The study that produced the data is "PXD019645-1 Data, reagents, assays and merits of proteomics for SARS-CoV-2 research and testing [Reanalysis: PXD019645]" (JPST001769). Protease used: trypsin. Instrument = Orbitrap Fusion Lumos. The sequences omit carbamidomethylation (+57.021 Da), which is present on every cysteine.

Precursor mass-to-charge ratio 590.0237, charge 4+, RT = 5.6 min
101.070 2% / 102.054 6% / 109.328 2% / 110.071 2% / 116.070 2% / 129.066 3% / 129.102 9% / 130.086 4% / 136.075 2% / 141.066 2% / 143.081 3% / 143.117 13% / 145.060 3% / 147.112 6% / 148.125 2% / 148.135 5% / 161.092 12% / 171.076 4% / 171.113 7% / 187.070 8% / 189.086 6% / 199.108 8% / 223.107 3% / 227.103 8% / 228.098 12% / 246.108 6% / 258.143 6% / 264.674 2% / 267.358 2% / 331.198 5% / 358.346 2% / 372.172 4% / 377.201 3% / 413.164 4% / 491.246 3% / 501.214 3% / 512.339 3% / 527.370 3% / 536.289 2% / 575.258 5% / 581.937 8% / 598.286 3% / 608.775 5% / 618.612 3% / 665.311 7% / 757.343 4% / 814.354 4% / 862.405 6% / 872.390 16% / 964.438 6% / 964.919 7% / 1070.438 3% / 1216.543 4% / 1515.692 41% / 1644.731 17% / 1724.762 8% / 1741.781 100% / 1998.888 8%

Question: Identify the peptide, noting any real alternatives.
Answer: TSGLAGEPEGELSKEDHENTEK
Probability: 99%
Close rivals: none

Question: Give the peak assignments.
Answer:
101.070 → int(AG-28)
102.054 → imm(E)
110.071 → imm(H)
129.066 → int(AG)
129.102 → y1-18
130.086 → y1-17
143.117 → int(GL-28)
145.060 → int(SG)
147.112 → y1
161.092 → a2
171.076 → b2-18
171.113 → int(GL)
187.070 → int(GE)
189.086 → b2
199.108 → int(EP-28)
227.103 → int(EP)
228.098 → b3-18
246.108 → b3
258.143 → y2-18
377.201 → y3
413.164 → int(GEPE)
491.246 → y4
501.214 → y8^2+
598.286 → b7-18
608.775 → y10^2+
665.311 → y11^2+
757.343 → y6
814.354 → y14-17^2+
964.438 → y17^2+
1216.543 → y10
1515.692 → y13
1644.731 → y14
1724.762 → y15-17
1741.781 → y15
1998.888 → y18

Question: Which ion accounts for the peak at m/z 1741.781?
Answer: The ion observed at m/z 1741.781 is y15. It represents the last 15 residues (PEGELSKEDHENTEK), charge 1+.

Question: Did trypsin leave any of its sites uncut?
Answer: missed=1; after K14.